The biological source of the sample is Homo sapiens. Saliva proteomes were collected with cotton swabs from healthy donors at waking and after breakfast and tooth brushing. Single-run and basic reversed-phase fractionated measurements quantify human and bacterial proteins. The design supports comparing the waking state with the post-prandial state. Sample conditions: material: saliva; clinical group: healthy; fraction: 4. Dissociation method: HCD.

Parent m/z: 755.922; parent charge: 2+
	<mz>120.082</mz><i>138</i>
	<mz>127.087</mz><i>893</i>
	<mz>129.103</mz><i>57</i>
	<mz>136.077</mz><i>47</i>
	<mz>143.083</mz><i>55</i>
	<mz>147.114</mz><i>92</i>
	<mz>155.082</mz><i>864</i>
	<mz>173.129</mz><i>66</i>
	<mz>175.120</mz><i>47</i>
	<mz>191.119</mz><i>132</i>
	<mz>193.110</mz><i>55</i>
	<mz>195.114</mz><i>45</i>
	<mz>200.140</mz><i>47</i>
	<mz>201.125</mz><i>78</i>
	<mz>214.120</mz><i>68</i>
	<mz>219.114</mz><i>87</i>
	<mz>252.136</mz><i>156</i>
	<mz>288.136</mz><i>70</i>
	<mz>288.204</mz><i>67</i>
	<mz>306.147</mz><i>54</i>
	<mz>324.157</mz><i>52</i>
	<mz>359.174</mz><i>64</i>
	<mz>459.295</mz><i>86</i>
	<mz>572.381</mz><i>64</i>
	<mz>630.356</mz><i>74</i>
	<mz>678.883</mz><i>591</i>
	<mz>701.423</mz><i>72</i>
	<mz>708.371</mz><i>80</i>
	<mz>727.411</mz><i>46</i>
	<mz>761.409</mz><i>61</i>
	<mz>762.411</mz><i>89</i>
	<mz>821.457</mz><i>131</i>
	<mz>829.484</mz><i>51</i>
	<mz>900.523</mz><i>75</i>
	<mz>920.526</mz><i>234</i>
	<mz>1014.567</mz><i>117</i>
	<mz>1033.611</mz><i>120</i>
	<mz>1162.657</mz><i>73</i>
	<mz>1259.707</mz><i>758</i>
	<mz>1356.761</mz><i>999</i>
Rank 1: GPPPEIVIYQELR
P(correct): 0.99
Alternative assignments: n/a
Mods: none
Elemental formula: C70H111N17O20
Share of listed intensity explained: 77%
Protein match: Prostaglandin reductase 1 (PTGR1, Q14914)
Precursor neutral mass: 1509.829 Da
Matched peaks:
y11: 1356.761
a2: 127.087
b2: 155.082
y10: 1259.707
y11^2: 678.883
y7: 920.526
b3: 252.136
y6: 821.457
y8: 1033.611
y5: 708.371
y10^2: 630.356
y9: 1162.657
y2: 288.204
PPE-H2O internal: 306.147
PPE internal: 324.157
y1: 175.120
immonium Y: 136.077
y12^2: 727.411
PP internal: 195.114